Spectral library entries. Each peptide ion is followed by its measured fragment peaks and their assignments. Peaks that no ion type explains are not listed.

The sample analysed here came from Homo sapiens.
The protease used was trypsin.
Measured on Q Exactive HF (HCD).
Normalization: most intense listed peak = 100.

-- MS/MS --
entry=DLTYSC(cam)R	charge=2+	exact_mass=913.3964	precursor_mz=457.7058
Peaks
74.061 8 "immonium T"
86.097 68 "immonium L/I"
88.040 8 "a1"
112.087 9 "immonium R-NH3"
136.076 33 "immonium Y"
158.093 13 "y1-NH3"
175.119 39 "y1"
201.123 100 "a2"
211.108 10 "b2-H2O"
229.118 20 "b2"
312.155 4 "b3-H2O"
330.166 3 "b3"
334.648 2 "y5-H2O^2+"
335.148 3 "y2"
405.158 3 "y3-NH3"
422.181 22 "y3"
448.702 3 "precursor-H2O^2+"
585.245 20 "y4"
686.287 35 "y5"
Match probability: 0.98